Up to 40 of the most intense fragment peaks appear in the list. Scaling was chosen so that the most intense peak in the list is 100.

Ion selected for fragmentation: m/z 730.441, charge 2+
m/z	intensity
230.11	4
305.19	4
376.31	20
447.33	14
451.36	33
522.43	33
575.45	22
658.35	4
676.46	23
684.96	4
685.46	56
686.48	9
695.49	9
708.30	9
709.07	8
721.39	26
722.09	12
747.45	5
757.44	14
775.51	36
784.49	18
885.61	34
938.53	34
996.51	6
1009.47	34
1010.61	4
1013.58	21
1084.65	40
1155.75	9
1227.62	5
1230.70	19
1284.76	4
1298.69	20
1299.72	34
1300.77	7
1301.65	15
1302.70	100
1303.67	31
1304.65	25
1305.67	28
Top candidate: [TMTpro]-AAQTVYAK[TMTpro]
Probability: 99%
Molecular formula: C54[13C]14H112N12[15N]4O18; Theoretical neutral mass: 1458.8692 Da; Explained intensity: 59%; Cleavages seen: 7 of 7; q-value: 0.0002; From protein: Tubby-related protein 1 (Tulp1, Q9Z273); Position in protein: 78-85; Species: Mus musculus; Observed mass: 1458.867 Da
Labelled peaks:
m/z 376.31: b1+
m/z 447.33: b2+
m/z 451.36: y1+
m/z 522.43: y2+
m/z 575.45: b3+
m/z 658.35: b4-H2O+
m/z 676.46: b4+
m/z 685.46: y3+
m/z 686.48: y3+ M+1
m/z 721.39: precursor-H2O++
m/z 747.45: a5+
m/z 757.44: b5-H2O+
m/z 775.51: b5+
m/z 784.49: y4+
m/z 885.61: y5+
m/z 938.53: b6+
m/z 996.51: y6-NH3+
m/z 1009.47: b7+
m/z 1010.61: b7+ M+1
m/z 1013.58: y6+
m/z 1084.65: y7+

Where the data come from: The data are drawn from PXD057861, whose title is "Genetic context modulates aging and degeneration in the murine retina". The sample was obtained from Mus musculus. Experimental condition: material: retina; mixed conditions: nine mouse strains at 4, 12 and 18 months, both sexes, plus pooled carrier channel. For digestion, trypsin was used. Setup: Orbitrap Eclipse, CID. The fragment scans are low resolution (about ±0.5 m/z).